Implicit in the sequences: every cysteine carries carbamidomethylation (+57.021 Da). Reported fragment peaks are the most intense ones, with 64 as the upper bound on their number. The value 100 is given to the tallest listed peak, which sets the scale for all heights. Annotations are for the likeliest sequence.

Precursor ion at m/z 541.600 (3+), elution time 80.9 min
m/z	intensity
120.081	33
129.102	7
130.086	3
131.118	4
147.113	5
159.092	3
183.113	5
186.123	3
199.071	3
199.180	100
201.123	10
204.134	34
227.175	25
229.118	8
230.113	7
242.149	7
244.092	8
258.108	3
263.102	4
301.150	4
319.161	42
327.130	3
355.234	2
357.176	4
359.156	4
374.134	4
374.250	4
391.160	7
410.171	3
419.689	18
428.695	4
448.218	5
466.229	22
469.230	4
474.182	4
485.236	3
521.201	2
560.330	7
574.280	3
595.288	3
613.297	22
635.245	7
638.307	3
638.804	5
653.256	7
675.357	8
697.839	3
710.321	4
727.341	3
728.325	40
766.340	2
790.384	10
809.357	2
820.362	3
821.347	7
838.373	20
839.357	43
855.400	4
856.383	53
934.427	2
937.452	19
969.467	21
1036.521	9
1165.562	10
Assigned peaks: 147.113 y1 +K, 374.250 y3 +AR, 560.330 y4 +W, 675.357 y5 +D, 790.384 y6 +D, 937.452 y7 +F, 469.230 y7^2+, 1036.521 y8 +V, 1165.562 y9 +E, 697.839 y11^2+ +TQ, 229.118 b2 +LD, 129.102 y1-18, 130.086 y1-17, 574.280 y9-18^2+, 638.307 y10-18^2+, 638.804 y10-17^2+, 201.123 a2, 357.176 internal QEV, 359.156 internal TQE, 474.182 internal DTQE, 120.081 imm(F), 159.092 imm(W)
Suggested sequence: LDTQEVFDDWARK, 99%
Modified residues: none
Elemental formula: C72H107N19O24
Monoisotopic mass: 1621.7736 Da
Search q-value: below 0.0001
Measured neutral mass: 1621.778 Da
Residues whose order the peaks leave open: L1-D2, T3-Q4, A11-R12

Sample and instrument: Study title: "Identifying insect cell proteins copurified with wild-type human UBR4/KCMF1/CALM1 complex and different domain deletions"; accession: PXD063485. The analysed material came from Trichoplusia ni. Recorded for this sample: strain: High Five cells; material: purified recombinant human UBR4/KCMF1/CALM1 complex with copurified insect proteins; extract: HisTrap affinity and size-exclusion purification. Enzyme used for proteolysis: trypsin. Spectra were recorded on Orbitrap Exploris 480 using HCD fragmentation.